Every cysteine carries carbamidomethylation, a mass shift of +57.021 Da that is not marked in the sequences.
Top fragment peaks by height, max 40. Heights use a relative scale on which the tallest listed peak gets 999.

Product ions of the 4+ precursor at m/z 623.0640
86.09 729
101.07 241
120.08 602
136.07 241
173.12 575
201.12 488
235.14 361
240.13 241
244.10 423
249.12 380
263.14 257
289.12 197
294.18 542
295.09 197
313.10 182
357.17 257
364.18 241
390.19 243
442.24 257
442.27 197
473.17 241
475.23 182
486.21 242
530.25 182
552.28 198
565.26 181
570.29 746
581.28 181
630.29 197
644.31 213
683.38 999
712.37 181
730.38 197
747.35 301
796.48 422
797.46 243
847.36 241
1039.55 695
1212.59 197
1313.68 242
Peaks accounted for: 683.38 is y5 | 570.29 is y4 | 86.09 is immonium L/I | 1039.55 is y8 | 294.18 is y2 | 101.07 is immonium Q | 364.18 is b3 | 552.28 is y4-H2O | 730.38 is b7-NH3
Top candidate: TVYVGNLNSQTTTADQLLEFFK (confidence 60%); or something else (confidence 40%)
Precursor neutral mass: 2488.227 Da

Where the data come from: organism=Homo sapiens. The sample: material: induced pluripotent stem cells; strain: 32R1-P32. The peptides result from digestion with trypsin. Instrument = TripleTOF 5600.